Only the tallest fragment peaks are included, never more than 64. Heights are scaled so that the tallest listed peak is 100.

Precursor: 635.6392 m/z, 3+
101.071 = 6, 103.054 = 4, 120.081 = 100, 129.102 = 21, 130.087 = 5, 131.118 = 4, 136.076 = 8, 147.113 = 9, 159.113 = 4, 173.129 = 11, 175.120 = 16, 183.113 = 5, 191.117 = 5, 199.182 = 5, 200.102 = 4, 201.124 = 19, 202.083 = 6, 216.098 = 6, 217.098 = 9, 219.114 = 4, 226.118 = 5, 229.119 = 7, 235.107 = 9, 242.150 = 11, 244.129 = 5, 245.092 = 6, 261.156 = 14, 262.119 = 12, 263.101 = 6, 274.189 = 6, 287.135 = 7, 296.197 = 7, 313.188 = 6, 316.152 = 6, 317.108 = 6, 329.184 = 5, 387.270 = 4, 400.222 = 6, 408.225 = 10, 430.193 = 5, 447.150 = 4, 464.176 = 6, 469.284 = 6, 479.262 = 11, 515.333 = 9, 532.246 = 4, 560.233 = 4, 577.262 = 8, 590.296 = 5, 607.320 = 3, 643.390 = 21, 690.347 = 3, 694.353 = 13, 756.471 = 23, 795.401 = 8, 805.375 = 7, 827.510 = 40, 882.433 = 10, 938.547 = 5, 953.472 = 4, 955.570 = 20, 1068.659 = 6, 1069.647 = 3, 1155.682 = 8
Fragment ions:
mz,ion
147.113,y1 +K
261.156,y2 +N
408.225,y3 +F
479.262,y4 +A
607.320,y5 +Q
694.353,y6 +S
795.401,y7 +T
882.433,y8 +S
953.472,y9 +A
262.119,b2 +FN
464.176,b4 +SD
577.262,b5 +L
690.347,b6 +I
805.375,b7 +D
129.102,y1-18
130.087,y1-17
244.129,y2-17
590.296,y5-17
245.092,b2-17
447.150,b4-17
560.233,b5-17
287.135,internal SQA
316.152,internal SDL
317.108,internal NSD
430.193,internal NSDL
101.071,imm(Q)
120.081,imm(F)
Putative peptide: FNSDLIDFASTSQAFNK, probability 99%
Monoisotopic mass: 1903.8952 Da
Cleavages seen: 14 of 16
From protein: Calmin (CLMN, Q96JQ2)
Protein's organism: Homo sapiens
Precursor neutral mass: 1903.896 Da
Residues whose order the peaks leave open: F1-N2, S3-D4

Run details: Biological source: Homo sapiens. The sample: material: ejaculated spermatozoa. Proteins were subjected to digestion with trypsin. MS2 fragmentation method: HCD.